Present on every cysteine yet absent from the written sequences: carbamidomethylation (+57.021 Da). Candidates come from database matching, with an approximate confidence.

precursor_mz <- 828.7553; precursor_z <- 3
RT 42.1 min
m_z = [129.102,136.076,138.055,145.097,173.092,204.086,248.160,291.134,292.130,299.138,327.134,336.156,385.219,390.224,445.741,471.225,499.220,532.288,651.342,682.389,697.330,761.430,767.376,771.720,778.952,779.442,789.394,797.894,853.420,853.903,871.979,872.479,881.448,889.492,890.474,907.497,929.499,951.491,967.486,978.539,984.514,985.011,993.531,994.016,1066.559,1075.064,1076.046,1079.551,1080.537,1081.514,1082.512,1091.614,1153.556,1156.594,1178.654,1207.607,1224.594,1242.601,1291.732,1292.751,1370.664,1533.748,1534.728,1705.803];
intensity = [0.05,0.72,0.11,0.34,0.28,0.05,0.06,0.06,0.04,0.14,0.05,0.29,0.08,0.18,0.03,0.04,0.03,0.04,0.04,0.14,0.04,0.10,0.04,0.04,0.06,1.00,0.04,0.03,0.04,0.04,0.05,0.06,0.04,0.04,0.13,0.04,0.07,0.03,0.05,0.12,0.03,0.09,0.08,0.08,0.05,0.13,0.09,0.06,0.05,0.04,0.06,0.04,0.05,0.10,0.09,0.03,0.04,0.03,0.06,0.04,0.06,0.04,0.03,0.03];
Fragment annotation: 248.160: y2 +TK; 385.219: y3 +H; 682.389: y6 +PSL; 779.442: y7 +P; 390.224: y7²⁺; 907.497: y8 +Q; 978.539: y9 +A; 1091.614: y10 +L; 1178.654: y11 +S; 1291.732: y12 +L; 778.952: y14²⁺ +HK; 871.979: y16²⁺ +AD; 929.499: y17²⁺ +D; 993.531: y18²⁺ +Q; 1075.064: y19²⁺ +Y; 1156.594: y20²⁺ +Y; 173.092: b2 +TA; 336.156: b3 +Y; 499.220: b4 +Y; 697.330: b12²⁺; 789.394: b14²⁺ +LA; 1705.803: b15 +Q; 853.420: b15²⁺; 129.102: y1-H2O; 761.430: y7-H2O; 889.492: y8-H2O; 890.474: y8-NH3; 445.741: y8-NH3²⁺; 984.514: y18-H2O²⁺; 985.011: y18-NH3²⁺; 1066.559: y19-NH3²⁺; 145.097: a2; 471.225: a4; 292.130: internal-YQ; 299.138: internal-YY-CO; 327.134: internal-YY; 532.288: internal-PPSLH; 136.076: immonium Y; 872.479: y16²⁺ M+1
Likeliest peptide: TAYYQDADHKLSLAQPPSLHTK, confident, 99%
PTMs: none | Elemental formula: C111H170N30O35 | Calculated monoisotopic mass: 2483.2445 Da | Precursor error: -0.2 ppm | Bonds covered: 15 of 21 | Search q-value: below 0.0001 | Observed mass: 2483.244 Da | Stretches of unproven order: T1-A2, A7-D8, H9-K10, P17-L19, T21-K22

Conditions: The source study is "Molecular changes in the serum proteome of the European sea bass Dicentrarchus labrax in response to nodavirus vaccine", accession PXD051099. Origin (species): Dicentrarchus labrax. Serum proteins run briefly into SDS-PAGE, excised as a single band, trypsin digested; peptides separated by reverse-phase nanoLC (Vanquish Neo) and analysed label-free on an Orbitrap Exploris 480. Sample details: material: blood serum. Cleaved with trypsin. MS instrument: Orbitrap Exploris 480.